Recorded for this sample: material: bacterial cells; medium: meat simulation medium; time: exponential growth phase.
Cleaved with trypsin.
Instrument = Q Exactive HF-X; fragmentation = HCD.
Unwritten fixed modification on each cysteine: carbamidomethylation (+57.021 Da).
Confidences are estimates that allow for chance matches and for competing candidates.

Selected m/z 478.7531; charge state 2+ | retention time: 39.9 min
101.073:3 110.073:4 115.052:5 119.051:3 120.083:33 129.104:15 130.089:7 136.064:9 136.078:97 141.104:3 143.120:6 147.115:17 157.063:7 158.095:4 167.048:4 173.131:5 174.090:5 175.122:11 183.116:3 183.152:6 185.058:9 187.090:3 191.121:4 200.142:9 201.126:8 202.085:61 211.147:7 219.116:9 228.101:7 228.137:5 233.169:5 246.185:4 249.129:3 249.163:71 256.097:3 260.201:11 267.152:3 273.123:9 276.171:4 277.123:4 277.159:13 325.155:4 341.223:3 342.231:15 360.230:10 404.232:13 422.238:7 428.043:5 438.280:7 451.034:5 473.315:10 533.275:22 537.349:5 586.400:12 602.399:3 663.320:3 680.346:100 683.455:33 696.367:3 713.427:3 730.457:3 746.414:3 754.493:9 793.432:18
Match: YLFEQTR
Probability: 99%
Chemical formula: C44H65N11O13 | Calculated monoisotopic mass: 955.4763 Da | Explained intensity: 50% | Backbone bonds with an ion: 6 of 6 | Order taken from the database: none
Peak assignments: 101.073 = Imm-Q, 120.083 = Imm-F, 136.078 = Imm-Y, 158.095 = y1-NH3, 175.122 = y1, 249.129 = internal-FE-CO, 249.163 = a2, 276.171 = y2, 277.123 = internal-FE, 277.159 = b2, 404.232 = y3, 533.275 = y4, 663.320 = b5-H2O, 680.346 = y5, 793.432 = y6
Probably co-isolated: SNAPLLNVK, 2+, precursor 478.29. Ions: 147.115 = y1, 202.085 = b2, 246.185 = y2, 273.123 = b3, 360.230 = y3, 473.315 = y4, 586.400 = y5, 683.455 = y6, 754.493 = y7